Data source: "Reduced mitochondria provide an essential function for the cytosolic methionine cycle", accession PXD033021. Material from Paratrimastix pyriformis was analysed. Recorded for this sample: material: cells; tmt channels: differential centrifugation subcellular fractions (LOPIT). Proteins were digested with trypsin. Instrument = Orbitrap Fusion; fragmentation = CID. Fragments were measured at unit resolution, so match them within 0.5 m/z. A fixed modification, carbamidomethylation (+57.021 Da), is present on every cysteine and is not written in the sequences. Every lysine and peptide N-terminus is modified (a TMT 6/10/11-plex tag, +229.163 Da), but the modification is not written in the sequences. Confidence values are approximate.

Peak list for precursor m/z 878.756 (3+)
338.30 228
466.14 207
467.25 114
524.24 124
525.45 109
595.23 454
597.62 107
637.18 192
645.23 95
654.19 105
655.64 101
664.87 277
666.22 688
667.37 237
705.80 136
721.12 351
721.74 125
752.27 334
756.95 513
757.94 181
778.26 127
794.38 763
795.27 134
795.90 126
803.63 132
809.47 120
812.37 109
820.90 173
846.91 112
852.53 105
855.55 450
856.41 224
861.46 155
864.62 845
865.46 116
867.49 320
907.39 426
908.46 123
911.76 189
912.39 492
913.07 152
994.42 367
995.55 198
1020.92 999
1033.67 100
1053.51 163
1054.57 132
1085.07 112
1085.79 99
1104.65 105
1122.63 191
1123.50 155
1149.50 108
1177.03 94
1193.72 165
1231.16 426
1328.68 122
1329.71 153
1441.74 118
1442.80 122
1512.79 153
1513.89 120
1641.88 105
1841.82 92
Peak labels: 466.14 -> y3 +QYR, 595.23 -> y4 +E, 666.22 -> y5 +A, 794.38 -> y6 +Q, 907.39 -> y7 +I, 994.42 -> y8 +S, 1122.63 -> y9 +Q, 597.62 -> y10²⁺ +A, 654.19 -> y11²⁺ +L, 524.24 -> b2 +YM, 637.18 -> b3 +L, 752.27 -> b4 +D, 809.47 -> b5 +G, 1053.51 -> b7 +PF, 664.87 -> b9²⁺ +CD, 1441.74 -> b10 +L, 721.12 -> b10²⁺, 1512.79 -> b11 +A, 756.95 -> b11²⁺, 820.90 -> b12²⁺ +Q, 1020.92 -> b16²⁺, 1085.07 -> b17²⁺ +E, 1149.50 -> b18²⁺ +Q, 855.55 -> b13-H2O²⁺, 864.62 -> b13²⁺ or y14²⁺, 667.37 -> y5 13C, 795.27 -> y6 13C, 908.46 -> y7 13C, 995.55 -> y8 13C, 1054.57 -> b7 13C, 1123.50 -> y9 13C, 1442.80 -> b10 13C, 1513.89 -> b11 13C
Match: YMLDGPFCDLAQSIQAEQYR (0.99)
Molecular formula: C113[13C]4H177N28[15N]O36S2
Explained intensity: 66%
Bond coverage: 15 of 19
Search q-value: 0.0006
From protein: Glucosamine-6-phosphate deaminase (PAPYR_5649, A0ABQ8UHG3)
Termini: one end was not made by the enzyme
Residues the ladder does not order: Y1-M2, P6-F7, C8-D9, Y19-R20